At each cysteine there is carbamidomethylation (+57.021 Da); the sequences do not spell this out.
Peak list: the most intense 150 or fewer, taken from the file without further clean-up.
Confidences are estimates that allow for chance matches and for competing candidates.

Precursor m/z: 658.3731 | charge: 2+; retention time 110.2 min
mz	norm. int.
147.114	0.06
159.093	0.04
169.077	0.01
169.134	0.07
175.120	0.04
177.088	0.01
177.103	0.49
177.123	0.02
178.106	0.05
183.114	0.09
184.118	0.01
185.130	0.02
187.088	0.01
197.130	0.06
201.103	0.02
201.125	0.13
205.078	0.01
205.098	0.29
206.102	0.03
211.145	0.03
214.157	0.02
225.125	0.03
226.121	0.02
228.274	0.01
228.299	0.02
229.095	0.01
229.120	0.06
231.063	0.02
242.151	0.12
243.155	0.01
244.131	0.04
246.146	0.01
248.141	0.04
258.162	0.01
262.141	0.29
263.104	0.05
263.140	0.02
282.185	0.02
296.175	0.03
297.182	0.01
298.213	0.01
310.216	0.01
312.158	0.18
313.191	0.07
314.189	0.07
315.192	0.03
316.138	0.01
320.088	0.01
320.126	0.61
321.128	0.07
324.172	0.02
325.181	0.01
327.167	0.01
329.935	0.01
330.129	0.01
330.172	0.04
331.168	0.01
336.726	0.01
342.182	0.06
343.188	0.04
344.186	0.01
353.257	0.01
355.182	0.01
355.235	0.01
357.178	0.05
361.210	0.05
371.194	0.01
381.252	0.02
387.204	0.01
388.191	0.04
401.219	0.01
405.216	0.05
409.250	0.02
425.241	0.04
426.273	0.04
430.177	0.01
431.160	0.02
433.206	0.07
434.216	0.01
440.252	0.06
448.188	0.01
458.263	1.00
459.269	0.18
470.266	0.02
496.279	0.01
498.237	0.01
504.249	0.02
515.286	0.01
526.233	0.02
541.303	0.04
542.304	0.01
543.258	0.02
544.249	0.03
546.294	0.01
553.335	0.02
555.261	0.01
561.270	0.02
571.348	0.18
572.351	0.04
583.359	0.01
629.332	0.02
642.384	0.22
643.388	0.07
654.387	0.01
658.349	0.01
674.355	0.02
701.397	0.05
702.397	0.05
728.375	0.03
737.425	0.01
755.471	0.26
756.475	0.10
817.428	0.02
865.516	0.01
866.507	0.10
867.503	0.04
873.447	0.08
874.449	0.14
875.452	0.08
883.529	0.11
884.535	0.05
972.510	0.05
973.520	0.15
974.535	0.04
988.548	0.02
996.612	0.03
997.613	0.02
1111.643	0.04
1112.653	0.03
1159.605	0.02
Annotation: y1+ at 147.11, internal PV-CO at 169.13, a2+ at 177.10, a2+ 13C at 178.11, internal LA at 185.13, b2-H2O+ at 187.09, internal PV at 197.13, internal DL-CO at 201.13, b2+ at 205.10, b2+ 13C at 206.10, internal LP at 211.15, internal LQ-CO at 214.16, internal DL at 229.12, internal LQ at 242.15, internal LQ 13C at 243.16, y2-H2O+ at 244.13, y2+ at 262.14, internal FD at 263.10, internal ALP at 282.19, internal LAL at 298.21, internal LPV at 310.22, internal PVD at 312.16, internal QLA at 313.19, b3+ at 320.13, b3+ 13C at 321.13, y3-NH3+ at 344.19, internal LQL at 355.24, internal DLQ at 357.18, y3+ at 361.21, internal ALPV at 381.25, a4+ at 405.22, internal LPVD at 425.24, internal LQLA at 426.27, b4+ at 433.21, y4-H2O+ at 440.25, y4+ at 458.26, y4+ 13C at 459.27, internal DLQL at 470.27, internal FDLQ at 504.25, b5-H2O+ at 543.26, b5-NH3+ at 544.25, y5-H2O+ at 553.34, b5+ at 561.27, y5+ at 571.35, y5+ 13C at 572.35, y6+ at 642.38, y6+ 13C at 643.39, b6+ at 674.36, y7+ at 755.47, y7+ 13C at 756.48, y8-H2O+ at 865.52, y8-NH3+ at 866.51, y8+ at 883.53, y8+ 13C at 884.54, y9+ at 996.61, y9+ 13C at 997.61, y10+ at 1111.64, y10+ 13C at 1112.65
Best hit: GFDLQLALPVDK
Estimated confidence: almost certain
Precursor neutral mass: 1314.732 Da
Residues the ladder does not order: G1-F2

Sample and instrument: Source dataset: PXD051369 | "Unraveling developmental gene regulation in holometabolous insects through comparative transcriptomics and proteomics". This sample is of Bombyx mori origin. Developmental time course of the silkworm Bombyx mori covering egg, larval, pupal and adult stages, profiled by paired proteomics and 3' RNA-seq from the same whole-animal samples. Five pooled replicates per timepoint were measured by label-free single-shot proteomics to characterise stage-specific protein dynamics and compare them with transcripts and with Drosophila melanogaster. Sample details: material: whole animal; time: egg, freshly laid (white); stage: egg. The digestion used trypsin. Run on Orbitrap Exploris 480, fragmented with HCD.